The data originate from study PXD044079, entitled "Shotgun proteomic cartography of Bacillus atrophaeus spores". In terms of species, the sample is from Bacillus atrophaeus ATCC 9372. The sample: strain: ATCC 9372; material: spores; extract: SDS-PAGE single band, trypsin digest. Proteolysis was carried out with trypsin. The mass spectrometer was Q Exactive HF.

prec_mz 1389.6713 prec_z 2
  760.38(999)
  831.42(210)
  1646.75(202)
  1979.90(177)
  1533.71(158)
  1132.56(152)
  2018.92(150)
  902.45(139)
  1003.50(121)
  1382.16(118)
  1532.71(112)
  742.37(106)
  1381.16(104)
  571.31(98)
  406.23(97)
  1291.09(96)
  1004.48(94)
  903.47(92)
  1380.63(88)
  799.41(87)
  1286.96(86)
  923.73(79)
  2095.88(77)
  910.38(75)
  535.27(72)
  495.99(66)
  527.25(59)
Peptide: VVKEDIDSFVNGGASQETAAPQETASK [high]
Modifications: none; Formula: C117H188N32O46; Mass error: -2.7 ppm; Bonds covered: 11 of 26; From protein: Dihydrolipoamide acetyltransferase component of pyruvate dehydrogenase complex (BATR1942_05070, A0ABM5LW19); Species: Bacillus atrophaeus; Observed mass: 2777.328 Da
Ion assignments: 406.23 is y4, 527.25 is int. PQETA, 535.27 is y5, 571.31 is b5, 742.37 is y7-H2O, 760.38 is y7, 799.41 is b7, 831.42 is y8, 902.45 is y9, 1003.50 is y10, 1132.56 is y11, 1381.16 is prec-NH3^2+, 1532.71 is y16, 1533.71 is y16 13C, 1646.75 is y17, 1979.90 is y20